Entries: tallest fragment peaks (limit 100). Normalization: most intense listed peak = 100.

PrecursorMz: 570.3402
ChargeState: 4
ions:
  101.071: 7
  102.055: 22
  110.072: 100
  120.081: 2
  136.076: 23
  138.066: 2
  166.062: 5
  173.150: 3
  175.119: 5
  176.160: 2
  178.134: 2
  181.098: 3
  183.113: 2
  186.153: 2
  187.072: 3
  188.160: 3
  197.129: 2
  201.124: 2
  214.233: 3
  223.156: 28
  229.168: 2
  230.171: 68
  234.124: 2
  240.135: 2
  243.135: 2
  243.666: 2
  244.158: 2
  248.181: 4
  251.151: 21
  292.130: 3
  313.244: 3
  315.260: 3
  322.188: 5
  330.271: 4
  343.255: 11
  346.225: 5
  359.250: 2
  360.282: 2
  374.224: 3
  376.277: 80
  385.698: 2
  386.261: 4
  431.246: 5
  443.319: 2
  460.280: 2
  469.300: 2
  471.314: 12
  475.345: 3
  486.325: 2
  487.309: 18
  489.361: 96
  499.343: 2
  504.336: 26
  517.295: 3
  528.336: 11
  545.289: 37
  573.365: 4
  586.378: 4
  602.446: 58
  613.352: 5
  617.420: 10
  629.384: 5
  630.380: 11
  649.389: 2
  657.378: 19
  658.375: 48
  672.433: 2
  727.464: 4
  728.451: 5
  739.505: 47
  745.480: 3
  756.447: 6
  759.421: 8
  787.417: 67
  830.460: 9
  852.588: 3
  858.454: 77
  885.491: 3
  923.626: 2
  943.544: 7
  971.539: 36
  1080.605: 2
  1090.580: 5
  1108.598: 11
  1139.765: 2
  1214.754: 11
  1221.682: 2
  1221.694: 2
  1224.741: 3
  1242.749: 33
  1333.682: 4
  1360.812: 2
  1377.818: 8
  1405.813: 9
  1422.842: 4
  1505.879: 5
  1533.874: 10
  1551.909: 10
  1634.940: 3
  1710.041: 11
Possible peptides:
* [+229.1629]-LQGEVEK[+229.1629]YQQLQK[+229.1629] - 99%
Mods: a TMT 6/10/11-plex tag on the N-terminus, a TMT 6/10/11-plex tag on K7 and a TMT 6/10/11-plex tag on K13 | Molecular formula: C94[13C]12H175N22[15N]3O29 | Calculated monoisotopic mass: 2277.3301 Da | Backbone bonds with an ion: 12 of 12 | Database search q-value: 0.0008 | Order taken from the database: none
Fragment assignments: y(1) +K[+229.1629] at 376.277 | y(2) +Q at 504.336 | y(3) +L at 617.420 | y(4) +Q at 745.480 | b(1) +[+229.1629]-L at 343.255 | b(2) +Q at 471.314 | b(3) +G at 528.336 | b(4) +E at 657.378 | b(5) +V at 756.447 | b(6) +E at 885.491 | b(7) +K[+229.1629] at 1242.749 | b(8) +Y at 1405.813 | b(9) +Q at 1533.874 | y(1)-NH3 at 359.250 | y(2)-H2O at 486.325 | y(2)-NH3 at 487.309 | y(2)-NH3²⁺ at 244.158 | y(4)-H2O at 727.464 | y(4)-NH3 at 728.451 | y(8)-NH3 at 1505.879 | b(7)-H2O at 1224.741 | a(1) at 315.260 | a(2) at 443.319 | a(4) at 629.384 | a(7) at 1214.754 | a(8) at 1377.818 | int VEK[+229.1629] at 586.378 | int K[+229.1629]YQ at 649.389 | immonium Q at 101.071 | immonium E at 102.055 | immonium Y at 136.076 | whole tag at 230.171

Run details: Sample species: Homo sapiens. Sample conditions: strain: iPSC line with NKX2-1 GFP and SFTPC tdTomato reporters; material: iPSC-derived alveolar epithelial type 2 cells; genotype: doxycycline-inducible KRAS G12D in AAVS1; extract: whole proteome; tmt mix: doxycycline vs vehicle. Protease: trypsin. For these measurements the instrument was Q Exactive HF-X. These are deconvoluted peaks, so an ion of higher charge, the precursor included, can appear at its 1+ m/z.